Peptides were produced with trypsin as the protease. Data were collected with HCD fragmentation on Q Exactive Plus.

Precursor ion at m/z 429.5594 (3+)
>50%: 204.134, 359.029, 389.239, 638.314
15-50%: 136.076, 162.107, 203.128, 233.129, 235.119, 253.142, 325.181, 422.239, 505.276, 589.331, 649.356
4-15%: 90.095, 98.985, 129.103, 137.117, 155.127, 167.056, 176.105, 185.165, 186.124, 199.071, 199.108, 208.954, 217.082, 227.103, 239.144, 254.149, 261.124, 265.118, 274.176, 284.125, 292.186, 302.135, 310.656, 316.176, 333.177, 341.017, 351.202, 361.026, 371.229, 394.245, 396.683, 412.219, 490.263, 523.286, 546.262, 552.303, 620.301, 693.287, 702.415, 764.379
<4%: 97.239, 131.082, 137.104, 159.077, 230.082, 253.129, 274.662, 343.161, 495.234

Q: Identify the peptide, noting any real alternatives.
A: R(+10)SPATDPYPHK(+8)
Confidence: firm
Also possible: nothing close

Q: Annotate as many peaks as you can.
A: 136.076 imm. Y; 137.117 y1-H2O+; 155.127 y1+; 176.105 b3++; 199.071 TD-H2O internal; 217.082 TD internal; 233.129 PY-CO internal; 235.119 PH internal; 253.142 b5-H2O++; 254.149 b2+; 261.124 PY internal; 274.176 y2-H2O+; 292.186 y2+; 310.656 b6-H2O++; 325.181 y5++; 351.202 b3+; 371.229 y3-H2O+; 389.239 y3+; 394.245 a4+; 422.239 b4+; 495.234 PYPH internal; 505.276 b5-H2O+; 523.286 b5+; 552.303 y4+; 620.301 b6-H2O+; 638.314 b6+; 649.356 y5+; 764.379 y6+

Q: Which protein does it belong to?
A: Lysine--tRNA ligase (Aats-lys-RC, G7H7Z0), residues 103 to 113; the same sequence is also encoded elsewhere (other genes: 1).

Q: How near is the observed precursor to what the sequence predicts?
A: The theoretical value, m/z 429.5584, yields a relative error of +2.3 ppm.

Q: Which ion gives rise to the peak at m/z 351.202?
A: m/z 351.202 is identified as b3+, representing the first 3 residues (RSP), charge 1+.

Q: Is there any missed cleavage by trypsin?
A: There are none.